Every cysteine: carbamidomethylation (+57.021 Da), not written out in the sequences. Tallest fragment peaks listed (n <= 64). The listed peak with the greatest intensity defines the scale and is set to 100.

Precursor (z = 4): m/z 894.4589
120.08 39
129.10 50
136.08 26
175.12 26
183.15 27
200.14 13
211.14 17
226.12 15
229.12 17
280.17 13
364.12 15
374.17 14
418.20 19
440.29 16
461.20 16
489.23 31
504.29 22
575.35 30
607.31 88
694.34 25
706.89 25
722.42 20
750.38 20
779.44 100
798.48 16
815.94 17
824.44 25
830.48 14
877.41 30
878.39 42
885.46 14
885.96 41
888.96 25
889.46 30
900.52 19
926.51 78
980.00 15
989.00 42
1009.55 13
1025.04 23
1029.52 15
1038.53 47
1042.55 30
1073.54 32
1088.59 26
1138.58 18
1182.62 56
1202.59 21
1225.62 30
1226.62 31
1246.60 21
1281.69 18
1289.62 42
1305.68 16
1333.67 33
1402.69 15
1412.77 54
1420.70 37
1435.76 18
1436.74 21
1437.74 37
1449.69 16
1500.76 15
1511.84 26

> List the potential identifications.
RGIITGSLEDGSFSKVEAEVPLSEM[+15.9949]FGFSTVLR, very strong, 99%

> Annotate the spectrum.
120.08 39 immonium F
129.10 50 unknown
136.08 26 unknown
175.12 26 y1+
183.15 27 internal-PL-CO
200.14 13 unknown
211.14 17 internal-PL
226.12 15 unknown
229.12 17 internal-VE
280.17 13 unknown
364.12 15 internal-SEM[+15.9949]
374.17 14 unknown
418.20 19 unknown
440.29 16 b4+
461.20 16 unknown
489.23 31 unknown
504.29 22 unknown
575.35 30 y5+
607.31 88 unknown
694.34 25 unknown
706.89 25 unknown
722.42 20 y6+
750.38 20 y13++
779.44 100 y7+
798.48 16 b8+
815.94 17 unknown
824.44 25 b16++
830.48 14 unknown
877.41 30 unknown
878.39 42 unknown
885.46 14 unknown
885.96 41 unknown
888.96 25 b17++
889.46 30 b17++ isotope
900.52 19 unknown
926.51 78 y8+
980.00 15 b19-H2O++
989.00 42 b19++
1009.55 13 y9-CH4SO+
1025.04 23 unknown
1029.52 15 b20-H2O++
1038.53 47 b20++
1042.55 30 b10+
1073.54 32 y9+
1088.59 26 unknown
1138.58 18 y10-CH4SO+
1182.62 56 unknown
1202.59 21 y10+
1225.62 30 y11-CH4SO+
1226.62 31 y11-CH4SO+ isotope
1246.60 21 unknown
1281.69 18 unknown
1289.62 42 y11+
1305.68 16 a13+
1333.67 33 b13+
1402.69 15 y12+
1412.77 54 unknown
1420.70 37 b14+
1435.76 18 y13-CH4SO+
1436.74 21 unknown
1437.74 37 unknown
1449.69 16 unknown
1500.76 15 unknown
1511.84 26 unknown

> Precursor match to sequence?
Theoretical m/z = 894.4579, thus error = +1.1 ppm.